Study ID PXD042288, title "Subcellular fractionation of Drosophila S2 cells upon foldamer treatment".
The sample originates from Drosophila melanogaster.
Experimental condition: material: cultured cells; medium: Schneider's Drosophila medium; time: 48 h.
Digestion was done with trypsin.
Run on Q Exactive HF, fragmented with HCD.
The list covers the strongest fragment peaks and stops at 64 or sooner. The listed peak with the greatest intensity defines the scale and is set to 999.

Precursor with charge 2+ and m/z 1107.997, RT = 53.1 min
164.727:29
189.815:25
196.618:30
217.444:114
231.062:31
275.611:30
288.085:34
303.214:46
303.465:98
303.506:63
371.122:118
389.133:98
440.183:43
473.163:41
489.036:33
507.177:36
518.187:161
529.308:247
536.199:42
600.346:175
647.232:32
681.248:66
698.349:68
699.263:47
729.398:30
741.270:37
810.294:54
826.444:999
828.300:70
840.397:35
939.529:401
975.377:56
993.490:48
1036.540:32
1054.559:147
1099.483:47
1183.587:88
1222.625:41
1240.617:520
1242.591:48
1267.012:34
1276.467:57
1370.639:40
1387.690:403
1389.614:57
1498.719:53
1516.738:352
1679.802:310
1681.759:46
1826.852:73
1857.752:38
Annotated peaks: y2 303.214 | y4 529.308 | y5 600.346 | y6 729.398 | y7 826.444 | y8 939.529 | y9 1054.559 | y10 1183.587 | y11 1240.617 | y12 1387.690 | y13 1516.738 | y14 1679.802 | y14²⁺ 840.397 | y15 1826.852 | b2 231.062 | b3 288.085 | b4 389.133 | b5 536.199 | b6 699.263 | b7 828.300 | b8 975.377 | b11 1276.467 | y9-H2O 1036.540 | y11-H2O 1222.625 | y12-NH3 1370.639 | y13-H2O 1498.719 | b4-H2O 371.122 | b5-H2O 518.187 | b6-H2O 681.248 | b7-H2O 810.294 | p-NH3²⁺ 1099.483 | internal FYE 440.183
Sequence: DDGTFYEFGEDIPEAPERK - near certain
Matched intensity: 84%; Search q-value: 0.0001; Protein: Asparagine--tRNA ligase, cytoplasmic (AsnRS, Q9V434); Protein's organism: Drosophila melanogaster; Order not fixed by the main ion series: P16-E17, R18-K19